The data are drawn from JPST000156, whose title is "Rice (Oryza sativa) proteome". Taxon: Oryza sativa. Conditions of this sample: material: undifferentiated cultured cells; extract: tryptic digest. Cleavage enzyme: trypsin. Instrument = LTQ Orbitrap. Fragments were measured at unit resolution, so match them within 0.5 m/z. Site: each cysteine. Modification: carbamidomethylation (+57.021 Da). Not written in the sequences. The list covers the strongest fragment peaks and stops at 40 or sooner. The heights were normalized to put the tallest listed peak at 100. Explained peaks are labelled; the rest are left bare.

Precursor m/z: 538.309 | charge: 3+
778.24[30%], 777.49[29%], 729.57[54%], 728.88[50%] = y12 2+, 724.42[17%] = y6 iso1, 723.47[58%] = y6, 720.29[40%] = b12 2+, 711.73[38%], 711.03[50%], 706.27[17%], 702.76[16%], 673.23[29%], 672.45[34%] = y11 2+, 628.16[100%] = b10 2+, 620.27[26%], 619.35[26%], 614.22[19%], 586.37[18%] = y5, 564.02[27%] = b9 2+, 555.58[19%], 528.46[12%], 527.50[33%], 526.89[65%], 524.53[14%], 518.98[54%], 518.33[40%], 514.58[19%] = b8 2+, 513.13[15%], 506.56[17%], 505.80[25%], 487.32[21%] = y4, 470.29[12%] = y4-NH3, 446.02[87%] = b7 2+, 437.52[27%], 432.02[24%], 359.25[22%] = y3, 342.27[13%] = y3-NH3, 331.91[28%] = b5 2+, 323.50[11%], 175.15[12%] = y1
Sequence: RIHVRVEHVQPSR
Match probability: 99%
Mods: none; Formula: C69H117N27O18; Cleavages seen: 8 of 12; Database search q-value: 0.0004; Order taken from the database: H3-R5, V6-E7, P11-S12